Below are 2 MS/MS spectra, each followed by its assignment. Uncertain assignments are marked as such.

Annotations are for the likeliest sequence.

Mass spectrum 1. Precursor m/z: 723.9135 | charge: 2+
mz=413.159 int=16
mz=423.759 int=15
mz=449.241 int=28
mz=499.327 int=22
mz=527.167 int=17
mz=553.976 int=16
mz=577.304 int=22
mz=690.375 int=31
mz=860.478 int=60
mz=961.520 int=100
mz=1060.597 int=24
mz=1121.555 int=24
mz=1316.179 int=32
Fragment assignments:
mz,ion
961.520,y10
860.478,y9
690.375,y7
449.241,y5
1060.597,y11
577.304,y6
What it could be:
#1 LTTAVTGILQSGGTK [0.90]
Mass error: +2.4 ppm
Cleavages seen: 6 of 14
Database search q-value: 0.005

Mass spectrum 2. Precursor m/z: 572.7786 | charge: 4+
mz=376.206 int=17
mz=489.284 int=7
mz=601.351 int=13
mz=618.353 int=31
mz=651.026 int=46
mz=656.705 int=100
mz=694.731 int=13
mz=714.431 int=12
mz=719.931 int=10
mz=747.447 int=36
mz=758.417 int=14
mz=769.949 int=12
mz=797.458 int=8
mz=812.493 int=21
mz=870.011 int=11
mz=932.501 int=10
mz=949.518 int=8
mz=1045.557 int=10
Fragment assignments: no assignments
What it could be: not identified

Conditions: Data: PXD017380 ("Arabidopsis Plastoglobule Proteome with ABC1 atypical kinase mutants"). Source species: Arabidopsis thaliana. Experimental condition: strain: Col-0; time: 2.5 weeks growth; medium: soil, 16 hour photoperiod. The proteins were cleaved with trypsin. Spectra from Q Exactive.